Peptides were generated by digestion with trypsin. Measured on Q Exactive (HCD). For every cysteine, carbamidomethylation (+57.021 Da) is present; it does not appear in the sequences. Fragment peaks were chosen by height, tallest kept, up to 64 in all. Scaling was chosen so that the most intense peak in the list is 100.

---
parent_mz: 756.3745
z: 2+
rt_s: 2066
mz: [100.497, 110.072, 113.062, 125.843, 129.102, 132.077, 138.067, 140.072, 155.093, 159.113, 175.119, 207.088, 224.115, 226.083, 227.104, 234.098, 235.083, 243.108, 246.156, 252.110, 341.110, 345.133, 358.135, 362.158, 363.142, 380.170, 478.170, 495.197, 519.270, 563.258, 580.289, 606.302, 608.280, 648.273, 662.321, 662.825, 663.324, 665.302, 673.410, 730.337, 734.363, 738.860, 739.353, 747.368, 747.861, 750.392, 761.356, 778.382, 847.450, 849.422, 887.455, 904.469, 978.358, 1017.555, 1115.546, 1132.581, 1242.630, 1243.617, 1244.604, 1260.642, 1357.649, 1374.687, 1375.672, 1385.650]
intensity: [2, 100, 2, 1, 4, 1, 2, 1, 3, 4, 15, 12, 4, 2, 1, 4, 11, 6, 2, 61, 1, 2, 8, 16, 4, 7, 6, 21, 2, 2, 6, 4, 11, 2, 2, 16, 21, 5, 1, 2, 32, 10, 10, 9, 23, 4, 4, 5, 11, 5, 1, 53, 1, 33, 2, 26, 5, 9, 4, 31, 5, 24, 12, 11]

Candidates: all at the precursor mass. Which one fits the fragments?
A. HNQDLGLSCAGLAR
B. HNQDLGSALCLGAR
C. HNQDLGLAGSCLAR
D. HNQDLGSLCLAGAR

C fits best.

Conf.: 0.99
Ions assigned: y1 175.12; y2 246.16; y4 519.27; y5 606.30; y6 663.32; y7 734.36; y8 847.45; y9 904.47; y10 1017.56; y11 1132.58; y12 1260.64; y13 1374.69; b2 252.11; b3 380.17; b4 495.20; b5 608.28; b6 665.30; b7 778.38; b8 849.42; y11-NH3 1115.55; y12-H2O 1242.63; y12-NH3 1243.62; y13-NH3 1357.65; b2-H2O 234.10; b2-NH3 235.08; b3-H2O 362.16; b3-NH3 363.14; b4-NH3 478.17; b6-NH3 648.27; b7-NH3 761.36; a2 224.12; a5 580.29; a7 750.39; precursor-H2O(2+) 747.37; precursor-NH3(2+) 747.86; internal NQ 243.11; internal NQD 358.14; imm H 110.07